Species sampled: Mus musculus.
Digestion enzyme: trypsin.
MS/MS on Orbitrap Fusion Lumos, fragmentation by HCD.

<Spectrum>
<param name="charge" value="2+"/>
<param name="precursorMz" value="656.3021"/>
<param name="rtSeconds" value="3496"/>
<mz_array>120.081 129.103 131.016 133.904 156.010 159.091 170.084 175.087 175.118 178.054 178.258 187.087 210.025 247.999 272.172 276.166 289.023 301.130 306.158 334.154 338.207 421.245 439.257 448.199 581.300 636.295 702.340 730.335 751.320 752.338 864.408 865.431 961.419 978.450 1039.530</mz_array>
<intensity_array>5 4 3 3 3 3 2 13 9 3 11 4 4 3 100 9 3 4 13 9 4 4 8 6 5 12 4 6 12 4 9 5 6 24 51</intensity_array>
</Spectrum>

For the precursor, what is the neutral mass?
Neutral mass = 2 × (m/z − 1.00728) = 1310.590 Da.

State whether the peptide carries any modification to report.
No.

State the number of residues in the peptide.
Residues: 11.

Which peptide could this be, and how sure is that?
FWNLDSASDTR (99%)

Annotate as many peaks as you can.
175.118  y1
276.166  y2
636.295  y6
751.320  y7
864.408  y8
978.450  y9
334.154  b2
448.199  b3
961.419  y9-NH3
306.158  a2
120.081  imm F
159.091  imm W